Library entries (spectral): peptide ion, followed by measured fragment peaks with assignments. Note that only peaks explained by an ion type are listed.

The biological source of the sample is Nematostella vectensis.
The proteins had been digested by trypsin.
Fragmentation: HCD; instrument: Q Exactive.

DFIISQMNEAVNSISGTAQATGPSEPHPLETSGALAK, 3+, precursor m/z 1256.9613
263.103	100	b2
315.131	5	internal-NEA
331.236	5	y3
376.186	96	b3
489.273	19	b4
576.297	8	b5
666.353	9	y13-H2O++
704.358	7	b6
767.401	11	y15++
795.910	38	y16++
835.401	21	b7
846.438	11	y17++
881.944	9	y18++
882.451	11	y18++ M+1
986.558	47	y10
1060.527	22	y22++
1078.485	13	b9
1104.057	47	y23++
1160.570	8	y24++
1204.113	14	y25++
1220.670	59	y12
1231.571	8	b11-NH3
1261.137	39	y26++
1310.661	21	y27++
1346.183	13	y28++
1346.682	31	y28++ M+1
1459.205	8	y30-NH3++
1467.723	27	y30++
1533.250	13	y31++
1590.801	35	y16
1597.294	8	y32++
1632.292	9	y33-NH3++
1640.789	36	y33++
1691.832	17	y17
1762.870	11	y18
2120.036	8	y22
Confidence in the match: 0.90

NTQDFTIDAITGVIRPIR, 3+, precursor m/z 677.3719
175.119	20	y1
185.129	9	internal-AI
188.103	16	a2
198.088	15	b2-H2O
201.123	12	internal-ID-CO
216.097	74	b2
229.118	13	internal-ID
244.093	11	internal-QD
272.163	10	internal-ITG
385.261	10	y3
441.173	8	b4-H2O
459.181	10	b4
548.352	63	y10++
605.867	93	y11++
662.406	57	y12++
712.931	96	y13++
786.465	93	y14++
835.454	11	y15-NH3++
843.983	100	y15++
899.498	38	y16-NH3++
908.013	54	y16++
Confidence in the match: 0.99

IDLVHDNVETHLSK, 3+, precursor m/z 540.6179
129.102	100	y1-H2O
130.087	26	y1-NH3
147.113	51	y1
201.123	85	a2
229.118	53	b2
234.144	35	y2
347.228	21	y3
465.245	16	internal-DLVH
590.291	75	y10++
639.824	21	y11++
696.367	17	y12++
714.380	16	y6
753.880	66	y13++
1042.520	23	y9
Confidence in the match: 0.99

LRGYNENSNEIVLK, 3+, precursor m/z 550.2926
129.102	60	y1-H2O
130.086	47	y1-NH3
136.076	28	immonium Y
147.113	100	y1
202.082	17	internal-NS
225.123	7	internal-EI-H2O
226.082	19	internal-NE-H2O
243.133	7	internal-EI
244.092	24	internal-NE
253.166	18	b2-NH3
260.197	66	y2
270.192	20	b2
357.177	7	internal-NEI
358.671	7	b6-NH3++
359.265	47	y3
367.185	7	b6++
462.282	20	a4
467.721	9	b8++
472.350	35	y4
490.277	43	b4
580.264	7	b10-H2O++
580.753	8	b10-NH3++
583.381	9	y5-H2O
587.295	14	b5-NH3
601.391	24	y5
604.319	79	b5
705.369	28	a6
715.444	39	y6
733.360	64	b6
802.471	51	y7
847.407	16	b7
899.490	20	y8-NH3
916.506	18	y8
Confidence in the match: 0.99